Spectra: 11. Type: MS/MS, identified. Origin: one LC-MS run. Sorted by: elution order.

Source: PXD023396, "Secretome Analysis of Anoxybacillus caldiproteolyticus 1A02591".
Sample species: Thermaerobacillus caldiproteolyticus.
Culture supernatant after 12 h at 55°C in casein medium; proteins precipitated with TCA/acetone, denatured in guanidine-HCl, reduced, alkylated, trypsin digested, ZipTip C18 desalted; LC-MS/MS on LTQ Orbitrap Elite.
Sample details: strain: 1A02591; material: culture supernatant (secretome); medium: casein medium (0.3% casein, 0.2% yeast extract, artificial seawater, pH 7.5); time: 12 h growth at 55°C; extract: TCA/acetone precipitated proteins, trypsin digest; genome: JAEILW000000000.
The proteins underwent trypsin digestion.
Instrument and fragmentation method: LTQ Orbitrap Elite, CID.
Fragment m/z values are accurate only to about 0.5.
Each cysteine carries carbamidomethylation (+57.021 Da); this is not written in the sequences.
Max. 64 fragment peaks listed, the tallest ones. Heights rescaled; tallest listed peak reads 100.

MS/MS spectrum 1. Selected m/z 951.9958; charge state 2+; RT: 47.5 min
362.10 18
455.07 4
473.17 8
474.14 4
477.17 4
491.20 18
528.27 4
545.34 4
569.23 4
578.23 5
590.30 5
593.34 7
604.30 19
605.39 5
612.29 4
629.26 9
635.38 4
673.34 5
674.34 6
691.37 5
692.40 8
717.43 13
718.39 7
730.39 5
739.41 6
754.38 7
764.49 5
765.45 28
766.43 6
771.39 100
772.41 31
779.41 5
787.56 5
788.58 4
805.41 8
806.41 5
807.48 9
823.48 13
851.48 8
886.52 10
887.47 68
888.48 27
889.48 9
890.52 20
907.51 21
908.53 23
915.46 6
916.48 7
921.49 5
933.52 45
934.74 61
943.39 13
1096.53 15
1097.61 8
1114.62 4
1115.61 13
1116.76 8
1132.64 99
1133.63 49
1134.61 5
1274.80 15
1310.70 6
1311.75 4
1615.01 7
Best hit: RIHGETIPLDAAPGGENR [fairly confident]
Bonds covered: 4 of 17
Assigned peaks:
- y10-H2O²⁺, 491.20
- b5, 593.34
- y6-NH3, 612.29
- y6, 629.26
- y8-NH3, 754.38
- y8, 771.39
- y8+i, 772.41
- a7, 779.41
- b7, 807.48
- b8-H2O or y9, 886.52
- b8-NH3, 887.47
- b8-NH3+i, 888.48
- y11, 1096.53
- y11+i, 1097.61
- b10-H2O, 1114.62
- b10-NH3, 1115.61
- b10-NH3+i, 1116.76
- b10, 1132.64
- b10+i, 1133.63
- b12, 1274.80
- y13, 1310.70
- y13+i, 1311.75

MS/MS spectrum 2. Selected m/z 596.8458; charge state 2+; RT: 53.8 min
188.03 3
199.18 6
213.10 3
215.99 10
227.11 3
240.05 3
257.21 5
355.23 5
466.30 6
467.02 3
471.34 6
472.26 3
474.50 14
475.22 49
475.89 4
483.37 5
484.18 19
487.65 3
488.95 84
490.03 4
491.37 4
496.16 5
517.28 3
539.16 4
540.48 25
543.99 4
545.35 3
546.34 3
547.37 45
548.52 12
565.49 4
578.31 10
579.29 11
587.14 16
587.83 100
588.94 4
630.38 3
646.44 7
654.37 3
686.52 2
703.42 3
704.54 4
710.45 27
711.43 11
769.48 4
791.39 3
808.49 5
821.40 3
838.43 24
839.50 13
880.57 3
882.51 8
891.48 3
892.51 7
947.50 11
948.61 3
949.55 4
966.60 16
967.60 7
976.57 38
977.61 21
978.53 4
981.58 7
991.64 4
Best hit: LLQQYPFKR [confident]
Bonds covered: 5 of 8
Assigned peaks:
- a2, 199.18
- b3, 355.23
- b4-NH3, 466.30
- b4, 483.37
- y7²⁺, 484.18
- y8²⁺, 540.48
- y4, 547.37
- y4+i, 548.52
- parent-H2O²⁺, 587.83
- b5, 646.44
- y5, 710.45
- y5+i, 711.43
- y6, 838.43
- y6+i, 839.50
- y7-NH3, 949.55
- y7, 966.60
- y7+i, 967.60

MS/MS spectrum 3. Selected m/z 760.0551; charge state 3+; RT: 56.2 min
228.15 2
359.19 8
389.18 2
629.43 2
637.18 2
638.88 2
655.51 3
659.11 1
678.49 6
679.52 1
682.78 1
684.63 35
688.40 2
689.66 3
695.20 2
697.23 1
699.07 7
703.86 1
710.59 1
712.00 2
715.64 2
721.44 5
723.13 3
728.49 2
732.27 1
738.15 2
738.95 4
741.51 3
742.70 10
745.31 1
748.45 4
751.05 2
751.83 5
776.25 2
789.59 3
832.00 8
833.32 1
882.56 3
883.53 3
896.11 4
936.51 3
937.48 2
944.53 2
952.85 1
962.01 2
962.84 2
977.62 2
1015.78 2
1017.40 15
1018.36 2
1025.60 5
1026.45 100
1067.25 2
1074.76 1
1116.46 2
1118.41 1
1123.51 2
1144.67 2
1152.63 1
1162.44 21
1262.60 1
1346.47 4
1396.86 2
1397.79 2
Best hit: VQPYKHEPFTDFTVEANKK [fairly confident]
Bonds covered: 6 of 18
Assigned peaks:
- b2, 228.15
- y17³⁺, 684.63
- y6, 688.40
- y12²⁺, 699.07
- y7, 789.59
- y14²⁺, 832.00
- b7, 882.56
- y15²⁺, 896.11
- y17-H2O²⁺, 1017.40
- y17²⁺, 1026.45

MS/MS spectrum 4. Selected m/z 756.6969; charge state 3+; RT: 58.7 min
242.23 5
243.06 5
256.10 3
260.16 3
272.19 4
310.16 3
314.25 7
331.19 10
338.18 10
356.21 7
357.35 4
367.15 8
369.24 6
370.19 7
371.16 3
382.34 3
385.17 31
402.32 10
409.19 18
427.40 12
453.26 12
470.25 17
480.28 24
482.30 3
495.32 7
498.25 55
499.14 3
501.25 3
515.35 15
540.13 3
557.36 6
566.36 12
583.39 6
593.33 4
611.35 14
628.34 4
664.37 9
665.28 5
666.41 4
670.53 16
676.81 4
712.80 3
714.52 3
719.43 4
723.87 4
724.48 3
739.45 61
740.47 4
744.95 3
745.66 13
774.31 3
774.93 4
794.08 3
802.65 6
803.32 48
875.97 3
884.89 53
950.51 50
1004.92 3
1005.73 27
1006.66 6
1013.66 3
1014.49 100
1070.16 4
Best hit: LQQMYGTDSMPQTAENVAKR [fairly confident]
Bonds covered: 6 of 19
Assigned peaks:
- b2, 242.23
- y3-H2O, 356.21
- b3, 370.19
- b4, 501.25
- y10²⁺, 557.36
- b5, 664.37
- b5+i, 665.28
- y18-H2O³⁺, 670.53
- y13²⁺, 723.87
- y15²⁺, 803.32
- y16²⁺, 884.89

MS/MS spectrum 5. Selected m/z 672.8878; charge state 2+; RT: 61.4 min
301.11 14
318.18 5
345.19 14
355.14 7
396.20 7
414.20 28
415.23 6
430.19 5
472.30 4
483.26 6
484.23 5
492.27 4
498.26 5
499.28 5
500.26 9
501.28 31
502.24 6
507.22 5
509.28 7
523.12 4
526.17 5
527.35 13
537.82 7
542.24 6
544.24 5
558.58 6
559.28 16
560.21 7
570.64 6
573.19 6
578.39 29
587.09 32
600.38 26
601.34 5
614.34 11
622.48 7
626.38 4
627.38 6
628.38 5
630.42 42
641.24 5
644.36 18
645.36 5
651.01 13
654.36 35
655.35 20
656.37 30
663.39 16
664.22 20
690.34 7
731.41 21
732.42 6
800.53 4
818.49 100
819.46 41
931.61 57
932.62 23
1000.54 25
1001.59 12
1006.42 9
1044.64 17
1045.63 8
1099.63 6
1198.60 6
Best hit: TAQLISMVRPTK [confident]
Bonds covered: 10 of 11
Assigned peaks:
- b3, 301.11
- y3, 345.19
- b4-H2O, 396.20
- b4, 414.20
- b4+i, 415.23
- y4-H2O, 483.26
- a5, 499.28
- y4, 501.28
- y4+i, 502.24
- b5-H2O, 509.28
- b5, 527.35
- y10²⁺, 587.09
- y5, 600.38
- y5+i, 601.34
- b6, 614.34
- y11²⁺, 622.48
- y6, 731.41
- y6+i, 732.42
- y7-H2O, 800.53
- y7, 818.49
- y7+i, 819.46
- y8, 931.61
- y8+i, 932.62
- b9, 1000.54
- b9+i, 1001.59
- y9, 1044.64
- y9+i, 1045.63
- b11, 1198.60

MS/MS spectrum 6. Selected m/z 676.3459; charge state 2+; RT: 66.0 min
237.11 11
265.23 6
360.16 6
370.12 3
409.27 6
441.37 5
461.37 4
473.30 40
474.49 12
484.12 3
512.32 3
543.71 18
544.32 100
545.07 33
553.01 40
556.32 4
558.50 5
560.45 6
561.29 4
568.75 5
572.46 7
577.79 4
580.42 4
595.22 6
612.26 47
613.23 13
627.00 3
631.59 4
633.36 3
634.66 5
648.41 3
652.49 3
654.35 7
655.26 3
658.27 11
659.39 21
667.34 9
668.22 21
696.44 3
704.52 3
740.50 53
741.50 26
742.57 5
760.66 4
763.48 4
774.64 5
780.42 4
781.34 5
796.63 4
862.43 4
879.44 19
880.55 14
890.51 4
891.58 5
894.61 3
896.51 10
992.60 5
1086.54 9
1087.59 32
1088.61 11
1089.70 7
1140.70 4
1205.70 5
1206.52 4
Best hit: [Gln->pyro-Glu]-QEENQPAVLNVK [confident]
Bonds covered: 8 of 11
Assigned peaks:
- y3, 360.16
- b3, 370.12
- y4, 473.30
- y4+i, 474.49
- b4, 484.12
- y10²⁺, 556.32
- y5, 572.46
- b5-NH3, 595.22
- b5, 612.26
- b5+i, 613.23
- parent-H2O²⁺, 667.34
- parent-NH3²⁺, 668.22
- y7, 740.50
- y7+i, 741.50
- b7, 780.42
- b8-NH3, 862.43
- b8, 879.44
- b9, 992.60
- b11, 1205.70
- b11+i, 1206.52

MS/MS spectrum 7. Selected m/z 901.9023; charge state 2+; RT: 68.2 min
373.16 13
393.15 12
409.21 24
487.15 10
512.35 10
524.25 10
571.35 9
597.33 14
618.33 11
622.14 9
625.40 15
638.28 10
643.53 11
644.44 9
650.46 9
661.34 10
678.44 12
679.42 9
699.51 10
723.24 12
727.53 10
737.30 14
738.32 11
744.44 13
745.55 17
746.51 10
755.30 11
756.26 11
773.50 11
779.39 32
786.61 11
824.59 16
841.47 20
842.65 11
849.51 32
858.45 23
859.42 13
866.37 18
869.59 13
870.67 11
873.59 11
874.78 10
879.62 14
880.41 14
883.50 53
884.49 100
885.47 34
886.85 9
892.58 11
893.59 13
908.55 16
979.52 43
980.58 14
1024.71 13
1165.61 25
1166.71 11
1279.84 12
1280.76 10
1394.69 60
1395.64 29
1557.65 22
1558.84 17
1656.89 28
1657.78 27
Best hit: SRENYEEAWNDYVK [confident]
Bonds covered: 12 of 13
Assigned peaks:
- b3, 373.16
- y3, 409.21
- b4, 487.15
- y4, 524.25
- y5, 638.28
- b5, 650.46
- b6, 779.39
- y6, 824.59
- y13-H2O²⁺, 849.51
- y13²⁺, 858.45
- b7, 908.55
- b8, 979.52
- b8+i, 980.58
- y8, 1024.71
- b9, 1165.61
- b9+i, 1166.71
- b10, 1279.84
- b10+i, 1280.76
- b11, 1394.69
- b11+i, 1395.64
- b12, 1557.65
- b12+i, 1558.84
- b13, 1656.89
- b13+i, 1657.78

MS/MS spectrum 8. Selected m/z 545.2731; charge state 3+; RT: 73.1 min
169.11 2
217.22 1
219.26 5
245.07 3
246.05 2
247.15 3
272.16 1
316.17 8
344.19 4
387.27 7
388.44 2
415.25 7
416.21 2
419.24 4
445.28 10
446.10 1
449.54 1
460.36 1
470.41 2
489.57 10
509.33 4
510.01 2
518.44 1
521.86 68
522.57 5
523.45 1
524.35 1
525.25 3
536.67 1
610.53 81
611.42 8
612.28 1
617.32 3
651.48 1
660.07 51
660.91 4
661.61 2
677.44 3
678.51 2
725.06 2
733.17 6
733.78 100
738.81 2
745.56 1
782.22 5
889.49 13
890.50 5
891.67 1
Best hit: APFVMAKPDEEFPR [confident]
Bonds covered: 8 of 13
Assigned peaks:
- b3, 316.17
- a4, 387.27
- b4, 415.25
- b4+i, 416.21
- y3, 419.24
- y7²⁺, 445.28
- b9-H2O²⁺, 470.41
- y12³⁺, 489.57
- y8²⁺, 509.33
- y13³⁺, 521.86
- y10²⁺, 610.53
- b6, 617.32
- y11²⁺, 660.07
- y5, 677.44
- y5+i, 678.51
- y12²⁺, 733.78
- y7, 889.49
- y7+i, 890.50

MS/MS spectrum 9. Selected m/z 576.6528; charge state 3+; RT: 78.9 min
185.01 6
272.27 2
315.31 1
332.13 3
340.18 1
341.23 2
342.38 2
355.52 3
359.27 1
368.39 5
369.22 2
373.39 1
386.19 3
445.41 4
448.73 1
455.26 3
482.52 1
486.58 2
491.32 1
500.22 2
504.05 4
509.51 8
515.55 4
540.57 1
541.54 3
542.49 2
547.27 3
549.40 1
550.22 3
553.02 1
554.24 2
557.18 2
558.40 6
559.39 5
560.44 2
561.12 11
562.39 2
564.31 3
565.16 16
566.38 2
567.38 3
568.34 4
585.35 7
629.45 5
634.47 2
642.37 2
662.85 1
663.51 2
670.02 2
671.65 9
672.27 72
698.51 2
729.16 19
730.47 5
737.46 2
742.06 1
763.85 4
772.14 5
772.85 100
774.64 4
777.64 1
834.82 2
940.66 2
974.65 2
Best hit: ALSNPDRPFTAIIGGAK [confident]
Bonds covered: 9 of 16
Assigned peaks:
- y4, 332.13
- b4, 386.19
- y5, 445.41
- a5, 455.26
- b10²⁺, 550.22
- y6, 558.40
- y7, 629.45
- b12²⁺, 642.37
- y13²⁺, 672.27
- y14²⁺, 729.16
- y8, 730.47
- y15²⁺, 772.85
- y10, 974.65

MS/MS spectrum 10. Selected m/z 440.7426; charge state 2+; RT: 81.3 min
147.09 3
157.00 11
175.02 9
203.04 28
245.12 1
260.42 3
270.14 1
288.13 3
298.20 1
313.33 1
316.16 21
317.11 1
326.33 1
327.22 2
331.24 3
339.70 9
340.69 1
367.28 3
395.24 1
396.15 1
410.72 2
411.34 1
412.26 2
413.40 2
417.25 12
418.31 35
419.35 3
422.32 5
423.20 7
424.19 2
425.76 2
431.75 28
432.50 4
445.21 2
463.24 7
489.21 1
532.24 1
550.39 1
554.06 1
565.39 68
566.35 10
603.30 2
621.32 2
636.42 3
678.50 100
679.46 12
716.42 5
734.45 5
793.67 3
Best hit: SDLFSALK [confident]
Bonds covered: 6 of 7
Assigned peaks:
- y1, 147.09
- a2, 175.02
- b2, 203.04
- y2, 260.42
- a3, 288.13
- b3, 316.16
- y3, 331.24
- y6²⁺, 339.70
- y4, 418.31
- y4+i, 419.35
- parent-H2O²⁺, 431.75
- b4-H2O, 445.21
- b4, 463.24
- y5, 565.39
- y5+i, 566.35
- y6, 678.50
- y6+i, 679.46
- b7-H2O, 716.42
- b7, 734.45

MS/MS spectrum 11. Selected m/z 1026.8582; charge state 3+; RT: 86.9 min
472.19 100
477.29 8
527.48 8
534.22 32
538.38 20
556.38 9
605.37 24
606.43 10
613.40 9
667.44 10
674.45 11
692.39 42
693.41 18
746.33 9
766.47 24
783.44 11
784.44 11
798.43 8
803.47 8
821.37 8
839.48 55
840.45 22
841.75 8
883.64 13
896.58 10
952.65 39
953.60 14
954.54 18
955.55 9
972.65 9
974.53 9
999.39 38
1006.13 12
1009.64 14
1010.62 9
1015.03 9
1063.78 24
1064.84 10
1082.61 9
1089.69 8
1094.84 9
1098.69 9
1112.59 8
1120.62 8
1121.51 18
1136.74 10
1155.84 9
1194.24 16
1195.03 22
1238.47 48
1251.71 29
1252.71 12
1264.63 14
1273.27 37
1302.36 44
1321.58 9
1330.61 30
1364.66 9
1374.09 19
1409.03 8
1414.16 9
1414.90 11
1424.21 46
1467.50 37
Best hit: GQEIEVQVAKPESFEGVDIALFSAGGSVSK [fairly confident]
Bonds covered: 13 of 29
Assigned peaks:
- y5, 477.29
- y6, 534.22
- y7, 605.37
- y7+i, 606.43
- y8, 692.39
- y8+i, 693.41
- b7, 784.44
- y9, 839.48
- y9+i, 840.45
- y10, 952.65
- y10+i, 953.60
- b9, 954.54
- b9+i, 955.55
- y20²⁺, 999.39
- b10, 1082.61
- y22²⁺, 1098.69
- b21²⁺, 1120.62
- y12, 1136.74
- b22²⁺, 1194.24
- y13, 1251.71
- y13+i, 1252.71
- b24²⁺, 1273.27
- b26²⁺, 1330.61